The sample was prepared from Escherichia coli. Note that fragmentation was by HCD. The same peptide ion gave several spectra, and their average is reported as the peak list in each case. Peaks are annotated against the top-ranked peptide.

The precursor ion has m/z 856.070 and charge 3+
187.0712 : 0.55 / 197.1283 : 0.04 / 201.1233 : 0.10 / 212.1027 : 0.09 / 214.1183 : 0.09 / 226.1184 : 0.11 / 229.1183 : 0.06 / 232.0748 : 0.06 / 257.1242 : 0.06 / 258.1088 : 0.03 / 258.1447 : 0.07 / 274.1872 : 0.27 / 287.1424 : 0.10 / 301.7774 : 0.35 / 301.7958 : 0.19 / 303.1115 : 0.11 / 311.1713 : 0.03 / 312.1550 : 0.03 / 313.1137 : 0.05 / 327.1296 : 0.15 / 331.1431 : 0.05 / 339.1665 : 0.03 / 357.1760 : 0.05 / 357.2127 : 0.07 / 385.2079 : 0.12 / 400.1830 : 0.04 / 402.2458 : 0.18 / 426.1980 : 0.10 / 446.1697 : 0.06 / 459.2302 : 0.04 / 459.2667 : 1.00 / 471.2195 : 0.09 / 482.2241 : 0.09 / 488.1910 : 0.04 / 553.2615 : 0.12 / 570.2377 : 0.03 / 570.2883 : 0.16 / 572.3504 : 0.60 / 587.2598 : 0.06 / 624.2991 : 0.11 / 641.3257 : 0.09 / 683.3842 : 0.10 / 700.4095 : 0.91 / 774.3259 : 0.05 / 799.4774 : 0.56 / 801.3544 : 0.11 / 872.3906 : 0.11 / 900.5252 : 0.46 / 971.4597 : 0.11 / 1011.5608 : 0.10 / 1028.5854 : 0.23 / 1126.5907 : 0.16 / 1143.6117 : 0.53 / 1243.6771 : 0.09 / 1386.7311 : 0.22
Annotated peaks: 459.27 y4; 700.41 y6; 572.35 y5; 799.48 y7; 187.07 b2; 1143.61 y10; 900.53 y8; 274.19 y2; 1028.59 y9; 402.25 y3; 570.29 b6; 1126.59 y10-NH3; 553.26 b6-NH3; 385.21 b4; 624.30 b7-NH3; 1011.56 y9-NH3; 683.38 y6-NH3; 201.12 int(TV); 214.12 int(VN); 641.33 b7; 482.22 b5-NH3; 357.21 a4; 258.14 a3; 257.12 int(NAA); 229.12 int(EV); 357.18 int(AVDA)
Suggested sequence: GEVVNAACAVDAGS[Phospho]VDQTVQLGQVR
Match probability: 99%
Mods: phosphorylation on S14 | Formula: C102H173N32O41PS | Calculated monoisotopic mass: 2565.1894 Da | Cleavages seen: 13 of 24 | Source protein: Type-1 fimbrial protein, A chain (fimA, P04128) | Residues: 37-61 | Species: Escherichia coli